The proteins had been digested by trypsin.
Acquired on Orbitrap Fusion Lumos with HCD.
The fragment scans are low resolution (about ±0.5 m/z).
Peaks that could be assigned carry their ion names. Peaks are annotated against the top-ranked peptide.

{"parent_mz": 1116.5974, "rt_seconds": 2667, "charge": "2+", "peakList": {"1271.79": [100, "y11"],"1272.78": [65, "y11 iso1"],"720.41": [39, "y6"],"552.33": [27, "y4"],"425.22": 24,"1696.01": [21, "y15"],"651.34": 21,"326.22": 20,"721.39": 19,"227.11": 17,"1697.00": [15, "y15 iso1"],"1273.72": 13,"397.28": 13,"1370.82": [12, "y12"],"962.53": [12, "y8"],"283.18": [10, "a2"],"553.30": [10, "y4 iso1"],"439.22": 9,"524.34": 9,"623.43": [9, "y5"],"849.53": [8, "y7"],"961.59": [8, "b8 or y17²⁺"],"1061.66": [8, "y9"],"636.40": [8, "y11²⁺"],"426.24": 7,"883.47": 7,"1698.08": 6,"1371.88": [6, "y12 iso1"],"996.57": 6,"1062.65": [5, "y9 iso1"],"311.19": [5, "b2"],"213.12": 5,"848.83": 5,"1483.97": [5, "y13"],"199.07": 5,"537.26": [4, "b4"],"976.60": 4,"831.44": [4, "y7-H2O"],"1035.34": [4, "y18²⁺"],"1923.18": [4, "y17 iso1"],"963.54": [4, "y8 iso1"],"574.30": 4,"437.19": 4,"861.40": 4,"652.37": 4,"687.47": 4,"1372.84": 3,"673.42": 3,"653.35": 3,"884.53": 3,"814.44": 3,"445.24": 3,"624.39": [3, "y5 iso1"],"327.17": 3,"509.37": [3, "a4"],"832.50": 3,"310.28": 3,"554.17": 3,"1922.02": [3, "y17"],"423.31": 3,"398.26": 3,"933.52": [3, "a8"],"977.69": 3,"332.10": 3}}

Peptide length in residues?
It has 19 residues.

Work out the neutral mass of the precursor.
It comes to 2231.180 Da, via (m/z − 1.00728) × 2.

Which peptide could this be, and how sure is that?
YFPEPDLVPIVLEPAYIEK (secure)